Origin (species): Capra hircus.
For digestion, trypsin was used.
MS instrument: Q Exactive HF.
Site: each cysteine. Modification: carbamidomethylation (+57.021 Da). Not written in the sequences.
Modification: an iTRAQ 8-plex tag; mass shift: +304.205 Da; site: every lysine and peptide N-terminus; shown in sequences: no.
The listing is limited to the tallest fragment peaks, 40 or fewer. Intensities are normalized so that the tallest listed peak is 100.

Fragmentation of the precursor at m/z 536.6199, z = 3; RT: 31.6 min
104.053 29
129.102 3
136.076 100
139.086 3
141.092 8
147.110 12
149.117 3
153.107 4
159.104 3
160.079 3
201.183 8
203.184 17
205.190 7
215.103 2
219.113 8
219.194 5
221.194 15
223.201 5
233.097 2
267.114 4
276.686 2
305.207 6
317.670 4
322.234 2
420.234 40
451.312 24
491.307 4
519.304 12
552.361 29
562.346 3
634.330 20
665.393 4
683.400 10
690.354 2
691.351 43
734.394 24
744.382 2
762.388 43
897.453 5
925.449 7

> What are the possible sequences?
1. DVDGAYMTK | confident, 99%

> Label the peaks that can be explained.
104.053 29 imm(M)
129.102 3 ?
136.076 100 imm(Y)
139.086 3 ?
141.092 8 ?
147.110 12 ?
149.117 3 ?
153.107 4 ?
159.104 3 ?
160.079 3 ?
201.183 8 ?
203.184 17 ?
205.190 7 ?
215.103 2 int VD
219.113 8 ?
219.194 5 ?
221.194 15 ?
223.201 5 ?
233.097 2 ?
267.114 4 ?
276.686 2 y2++
305.207 6 ?
317.670 4 ?
322.234 2 ?
420.234 40 b1+
451.312 24 y1+
491.307 4 a2+
519.304 12 b2+
552.361 29 y2+
562.346 3 ?
634.330 20 b3+
665.393 4 y3-H2O+
683.400 10 y3+
690.354 2 ?
691.351 43 b4+
734.394 24 a5+
744.382 2 b5-H2O+
762.388 43 b5+
897.453 5 a6+
925.449 7 b6+

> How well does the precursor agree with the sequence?
Calculated m/z 536.6235 implies an error of -6.7 ppm.

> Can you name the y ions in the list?
y1, y2 and y3.

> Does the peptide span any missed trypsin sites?
No, none.

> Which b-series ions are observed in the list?
b1, b2, b3, b4, b5 and b6.